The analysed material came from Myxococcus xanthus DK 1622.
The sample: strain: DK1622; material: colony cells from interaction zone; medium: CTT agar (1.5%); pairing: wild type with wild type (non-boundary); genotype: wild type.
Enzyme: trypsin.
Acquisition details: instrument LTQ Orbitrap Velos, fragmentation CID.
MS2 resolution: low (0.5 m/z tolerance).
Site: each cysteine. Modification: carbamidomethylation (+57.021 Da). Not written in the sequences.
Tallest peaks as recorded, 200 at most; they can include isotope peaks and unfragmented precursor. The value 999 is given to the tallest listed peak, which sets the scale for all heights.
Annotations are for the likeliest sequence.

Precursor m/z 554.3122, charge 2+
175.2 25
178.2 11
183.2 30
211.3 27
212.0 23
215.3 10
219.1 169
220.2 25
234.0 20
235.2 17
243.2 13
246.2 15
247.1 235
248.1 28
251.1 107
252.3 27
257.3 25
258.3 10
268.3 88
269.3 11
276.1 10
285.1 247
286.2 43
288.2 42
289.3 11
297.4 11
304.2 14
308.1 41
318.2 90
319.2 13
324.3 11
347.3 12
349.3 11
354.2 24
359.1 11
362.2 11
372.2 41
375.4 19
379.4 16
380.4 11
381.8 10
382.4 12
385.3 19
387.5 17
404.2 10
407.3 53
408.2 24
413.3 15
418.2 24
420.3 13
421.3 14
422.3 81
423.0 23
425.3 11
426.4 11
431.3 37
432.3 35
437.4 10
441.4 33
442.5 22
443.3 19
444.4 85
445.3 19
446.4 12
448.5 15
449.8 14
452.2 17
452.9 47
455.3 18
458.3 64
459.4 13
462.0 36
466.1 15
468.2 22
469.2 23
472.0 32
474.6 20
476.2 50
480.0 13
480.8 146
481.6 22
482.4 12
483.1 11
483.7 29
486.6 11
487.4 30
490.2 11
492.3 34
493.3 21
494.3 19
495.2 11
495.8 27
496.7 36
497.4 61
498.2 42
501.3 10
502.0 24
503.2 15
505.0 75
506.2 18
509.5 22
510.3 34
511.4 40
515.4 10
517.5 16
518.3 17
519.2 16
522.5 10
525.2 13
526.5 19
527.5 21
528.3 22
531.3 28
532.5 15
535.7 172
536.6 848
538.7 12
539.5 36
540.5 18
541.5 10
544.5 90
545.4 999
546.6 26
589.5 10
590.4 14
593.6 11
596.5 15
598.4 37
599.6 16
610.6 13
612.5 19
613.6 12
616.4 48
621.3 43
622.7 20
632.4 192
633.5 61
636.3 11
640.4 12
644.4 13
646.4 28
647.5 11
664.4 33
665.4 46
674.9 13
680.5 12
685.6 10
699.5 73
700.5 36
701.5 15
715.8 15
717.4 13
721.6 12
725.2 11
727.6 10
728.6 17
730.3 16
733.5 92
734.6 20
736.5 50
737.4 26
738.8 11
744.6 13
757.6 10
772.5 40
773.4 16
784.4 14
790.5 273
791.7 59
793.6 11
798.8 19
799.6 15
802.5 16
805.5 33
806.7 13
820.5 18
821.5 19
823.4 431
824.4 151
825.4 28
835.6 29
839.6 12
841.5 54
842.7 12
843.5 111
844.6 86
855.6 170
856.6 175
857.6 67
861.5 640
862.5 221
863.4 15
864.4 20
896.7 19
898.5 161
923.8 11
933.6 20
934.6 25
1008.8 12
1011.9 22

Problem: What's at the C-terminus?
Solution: Arginine, R.

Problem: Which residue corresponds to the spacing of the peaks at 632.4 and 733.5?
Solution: That is a gap of 101.1, so it matches threonine (T) (residue mass 101.0).

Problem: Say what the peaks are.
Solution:
  175.2 y1
  444.4 y4
  632.4 y6
  733.5 y7
  790.5 y8
  861.5 y9
  247.1 b2
  318.2 b3
  476.2 b5
  664.4 b7
  772.5 y8-H2O
  843.5 y9-H2O
  422.3 y9-H2O^2+
  458.3 b5-H2O
  646.4 b7-H2O
  219.1 a2
  445.3 y4 isotope
  459.4 b5-H2O isotope
  633.5 y6 isotope
  647.5 b7-H2O isotope
  734.6 y7 isotope
  773.4 y8-H2O isotope
  862.5 y9 isotope

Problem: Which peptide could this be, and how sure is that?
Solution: VFAGTSTGVLR [firm]

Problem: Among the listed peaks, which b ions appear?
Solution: b2, b3, b5 and b7.

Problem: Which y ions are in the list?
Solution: y1, y4, y6, y7, y8 and y9.

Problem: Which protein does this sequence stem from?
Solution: Phytase (MXAN_5326, Q1D1J7), residues 160 to 170.

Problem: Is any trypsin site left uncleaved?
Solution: Missed sites: 0.